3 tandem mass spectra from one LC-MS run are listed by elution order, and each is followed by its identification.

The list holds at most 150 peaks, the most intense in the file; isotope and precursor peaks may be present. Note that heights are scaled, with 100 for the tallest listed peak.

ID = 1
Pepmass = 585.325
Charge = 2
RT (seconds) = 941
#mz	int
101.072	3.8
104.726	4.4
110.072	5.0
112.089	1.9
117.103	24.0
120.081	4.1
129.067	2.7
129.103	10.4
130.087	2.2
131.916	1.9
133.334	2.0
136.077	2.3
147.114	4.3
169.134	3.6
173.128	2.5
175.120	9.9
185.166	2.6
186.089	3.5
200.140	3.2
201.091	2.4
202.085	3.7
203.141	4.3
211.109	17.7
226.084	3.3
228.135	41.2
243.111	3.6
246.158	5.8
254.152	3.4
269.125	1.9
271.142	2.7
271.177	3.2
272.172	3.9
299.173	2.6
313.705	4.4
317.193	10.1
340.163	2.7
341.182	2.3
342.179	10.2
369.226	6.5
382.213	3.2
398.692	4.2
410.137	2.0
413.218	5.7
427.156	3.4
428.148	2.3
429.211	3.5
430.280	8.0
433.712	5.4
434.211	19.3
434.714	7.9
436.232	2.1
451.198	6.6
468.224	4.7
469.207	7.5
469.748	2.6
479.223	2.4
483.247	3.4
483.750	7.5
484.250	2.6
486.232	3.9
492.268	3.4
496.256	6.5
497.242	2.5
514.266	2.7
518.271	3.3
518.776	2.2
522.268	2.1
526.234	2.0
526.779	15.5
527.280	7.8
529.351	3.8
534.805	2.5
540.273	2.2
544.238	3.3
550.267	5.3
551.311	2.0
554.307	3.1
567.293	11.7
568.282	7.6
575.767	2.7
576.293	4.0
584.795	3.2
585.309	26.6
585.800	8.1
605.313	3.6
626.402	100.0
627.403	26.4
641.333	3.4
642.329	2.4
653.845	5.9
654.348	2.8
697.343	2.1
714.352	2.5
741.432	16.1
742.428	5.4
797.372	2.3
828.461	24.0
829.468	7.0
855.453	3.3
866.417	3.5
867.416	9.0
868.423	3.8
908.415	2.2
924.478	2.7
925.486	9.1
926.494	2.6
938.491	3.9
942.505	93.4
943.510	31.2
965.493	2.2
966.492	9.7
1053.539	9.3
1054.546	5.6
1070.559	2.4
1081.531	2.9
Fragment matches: y1 +R = 175.120; y2 +A = 246.158; y3 +A = 317.193; y4 +L = 430.280; y5 +V = 529.351; y6 +P = 626.402; y6 2+ = 313.705; y7 +D = 741.432; y8 +S = 828.461; y9 +N = 942.505; y10 +Q = 1070.559; b2 +VQ = 228.135; b3 +N = 342.179; b4 +S = 429.211; b5 +D = 544.238; b9 = 924.478; y9-NH3 = 925.486; y10-NH3 = 1053.539; y10-H2O 2+ = 526.779; b2-NH3 = 211.109; a2 = 200.140; int NS = 202.085; int QN = 243.111; imm. Q = 101.072; y10-H2O 2+ isotope = 527.280; y6 isotope = 627.403; y7 isotope = 742.428; y8 isotope = 829.468; y9-NH3 isotope = 926.494; y9 isotope = 943.510; y10-NH3 isotope = 1054.546
Peptide candidates:
1. VQNSDPVLAAR: 0.90

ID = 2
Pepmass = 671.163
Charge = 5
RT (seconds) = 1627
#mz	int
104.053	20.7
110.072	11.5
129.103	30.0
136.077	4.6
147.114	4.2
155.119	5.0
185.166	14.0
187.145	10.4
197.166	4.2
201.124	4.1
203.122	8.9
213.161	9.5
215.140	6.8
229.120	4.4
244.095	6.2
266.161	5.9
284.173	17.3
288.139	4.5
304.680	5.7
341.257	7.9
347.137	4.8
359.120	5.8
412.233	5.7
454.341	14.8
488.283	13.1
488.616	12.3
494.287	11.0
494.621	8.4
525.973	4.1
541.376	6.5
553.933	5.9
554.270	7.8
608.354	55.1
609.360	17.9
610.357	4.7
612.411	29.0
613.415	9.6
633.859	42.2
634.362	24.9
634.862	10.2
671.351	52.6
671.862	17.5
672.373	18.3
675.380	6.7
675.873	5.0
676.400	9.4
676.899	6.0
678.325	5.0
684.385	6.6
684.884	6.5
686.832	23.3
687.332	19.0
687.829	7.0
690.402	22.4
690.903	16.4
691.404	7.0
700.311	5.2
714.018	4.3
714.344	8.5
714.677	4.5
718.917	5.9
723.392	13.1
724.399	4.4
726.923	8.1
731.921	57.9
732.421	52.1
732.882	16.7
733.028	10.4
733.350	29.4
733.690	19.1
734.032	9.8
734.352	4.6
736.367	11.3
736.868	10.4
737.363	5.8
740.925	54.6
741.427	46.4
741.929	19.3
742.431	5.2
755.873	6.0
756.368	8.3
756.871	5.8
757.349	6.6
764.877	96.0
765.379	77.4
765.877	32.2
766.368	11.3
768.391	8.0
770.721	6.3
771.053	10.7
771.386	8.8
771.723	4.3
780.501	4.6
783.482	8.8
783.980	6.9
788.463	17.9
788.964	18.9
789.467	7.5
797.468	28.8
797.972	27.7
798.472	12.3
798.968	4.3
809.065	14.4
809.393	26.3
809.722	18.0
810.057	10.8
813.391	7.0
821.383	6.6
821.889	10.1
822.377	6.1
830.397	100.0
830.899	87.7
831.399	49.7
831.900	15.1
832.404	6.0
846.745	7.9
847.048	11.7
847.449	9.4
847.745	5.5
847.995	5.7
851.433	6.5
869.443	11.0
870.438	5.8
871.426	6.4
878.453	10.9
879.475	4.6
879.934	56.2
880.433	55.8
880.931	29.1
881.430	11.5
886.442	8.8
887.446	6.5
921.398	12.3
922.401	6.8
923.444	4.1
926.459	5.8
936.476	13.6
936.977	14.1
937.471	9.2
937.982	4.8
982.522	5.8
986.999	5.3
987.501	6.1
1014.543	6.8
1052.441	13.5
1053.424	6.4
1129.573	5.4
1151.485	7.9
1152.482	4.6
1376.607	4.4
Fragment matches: b3 +KVL = 341.257; b4 +I = 454.341; b5 +S = 541.376; b6 +A = 612.411; b8 +PA = 780.501; b12 2+ = 633.859; b13 2+ +I = 690.402; b14 2+ +T = 740.925; b14 3+ = 494.287; b15 2+ +I = 797.468; y14-H2O 2+ = 821.383; b14-H2O 2+ = 731.921; b15-H2O 2+ = 788.463; int VMG = 288.139; int NED = 359.120; imm. M = 104.053; imm. H = 110.072; imm. Y = 136.077; b14 3+ isotope = 494.621; b6 isotope = 613.415; b12 2+ isotope = 634.362; b12 2+ 2nd isotope = 634.862; b13 2+ isotope = 690.903; b13 2+ 2nd isotope = 691.404; b14-H2O 2+ isotope = 732.421; b14 2+ isotope = 741.427; b14 2+ 2nd isotope = 741.929; b14 2+ 3rd isotope = 742.431; b15-H2O 2+ isotope = 788.964; b15-H2O 2+ 2nd isotope = 789.467; b15 2+ isotope = 797.972; b15 2+ 2nd isotope = 798.472; b15 2+ 3rd isotope = 798.968; y14-H2O 2+ isotope = 821.889
Peptide candidates:
1. KVLISAPAKNEDITIVMGVNEDKYDPAQHR: 0.90

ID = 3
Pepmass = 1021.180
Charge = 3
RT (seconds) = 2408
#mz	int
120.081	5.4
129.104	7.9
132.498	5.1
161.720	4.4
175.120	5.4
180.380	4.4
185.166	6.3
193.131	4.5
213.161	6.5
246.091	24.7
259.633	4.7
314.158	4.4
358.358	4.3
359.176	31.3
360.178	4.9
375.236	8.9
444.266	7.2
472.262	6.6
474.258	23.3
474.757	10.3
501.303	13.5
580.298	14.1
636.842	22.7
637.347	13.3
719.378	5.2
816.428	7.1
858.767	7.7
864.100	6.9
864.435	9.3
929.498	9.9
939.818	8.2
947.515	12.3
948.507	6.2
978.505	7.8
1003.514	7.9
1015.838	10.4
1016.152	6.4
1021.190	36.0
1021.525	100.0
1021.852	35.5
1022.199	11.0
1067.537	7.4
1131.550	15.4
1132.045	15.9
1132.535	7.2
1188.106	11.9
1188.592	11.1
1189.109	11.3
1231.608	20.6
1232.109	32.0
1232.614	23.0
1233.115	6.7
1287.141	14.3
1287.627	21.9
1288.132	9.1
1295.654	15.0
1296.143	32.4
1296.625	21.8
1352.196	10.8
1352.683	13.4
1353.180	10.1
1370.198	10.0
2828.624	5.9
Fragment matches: y1 +R = 175.120; y3 +TV = 375.236; y8 = 947.515; y8 2+ = 474.258; y10 2+ +PD = 580.298; y11 2+ +I = 636.842; y20 2+ = 1188.106; y21 2+ +S = 1231.608; y22 2+ +Q = 1295.654; y23 2+ +I = 1352.196; b2 +MN = 246.091; b3 +L = 359.176; b4 +I = 472.262; b19 2+ = 1131.550; y6-NH3 2+ = 314.158; y8-H2O = 929.498; y22-NH3 2+ = 1287.141; b11-H2O = 1296.625; a4 = 444.266; imm. F = 120.081; b3 isotope = 360.178; y8 2+ isotope = 474.757; y11 2+ isotope = 637.347; b19 2+ isotope = 1132.045; y21 2+ isotope = 1232.109; y21 2+ 2nd isotope = 1232.614; y21 2+ 3rd isotope = 1233.115
Peptide candidates:
1. MNLIQSLEQEQMKTDIPDFRPGDTVR: 0.90

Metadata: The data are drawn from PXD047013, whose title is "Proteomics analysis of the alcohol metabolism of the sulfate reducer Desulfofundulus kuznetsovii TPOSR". Sample from Desulfofundulus sp. TPOSR. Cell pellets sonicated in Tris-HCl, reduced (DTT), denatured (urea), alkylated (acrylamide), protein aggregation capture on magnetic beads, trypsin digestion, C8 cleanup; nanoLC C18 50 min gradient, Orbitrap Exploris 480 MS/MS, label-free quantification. Proteins were subjected to digestion with trypsin. Which instrument and fragmentation? Orbitrap Exploris 480 and HCD.